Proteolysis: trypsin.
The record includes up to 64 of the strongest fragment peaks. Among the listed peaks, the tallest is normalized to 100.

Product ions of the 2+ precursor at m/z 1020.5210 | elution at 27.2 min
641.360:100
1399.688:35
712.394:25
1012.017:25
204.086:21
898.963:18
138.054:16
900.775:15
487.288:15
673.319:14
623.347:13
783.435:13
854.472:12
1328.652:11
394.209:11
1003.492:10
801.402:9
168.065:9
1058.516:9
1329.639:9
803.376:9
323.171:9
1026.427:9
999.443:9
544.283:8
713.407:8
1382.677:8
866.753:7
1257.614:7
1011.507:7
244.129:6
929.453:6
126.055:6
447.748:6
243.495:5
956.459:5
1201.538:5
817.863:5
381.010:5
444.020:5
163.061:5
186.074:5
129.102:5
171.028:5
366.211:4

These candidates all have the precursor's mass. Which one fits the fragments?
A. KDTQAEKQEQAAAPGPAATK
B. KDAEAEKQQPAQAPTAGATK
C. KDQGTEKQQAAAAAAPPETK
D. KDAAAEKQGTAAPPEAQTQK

A = KDTQAEKQEQAAAPGPAATK. The b and y ions that match come to 16 for A, 3 for B, 3 for C and 4 for D.

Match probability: 0.99
Interpreted peaks: y(7) (641.360); b(13) (1399.688); y(8) (712.394); precursor-NH3^2+ (1012.017); y(18)^2+ (898.963); y(5) (487.288); b(6) (673.319); y(7)-H2O (623.347); y(9) (783.435); y(10) (854.472); b(12) (1328.652); PGPAA internal (394.209); b(7) (801.402); b(9) (1058.516); APGP internal (323.171); b(5) (544.283); b(13)-NH3 (1382.677); b(11) (1257.614); precursor-H2O^2+ (1011.507); b(2) (244.129); b(8) (929.453); y(19)^2+ (956.459); y(1)-H2O (129.102)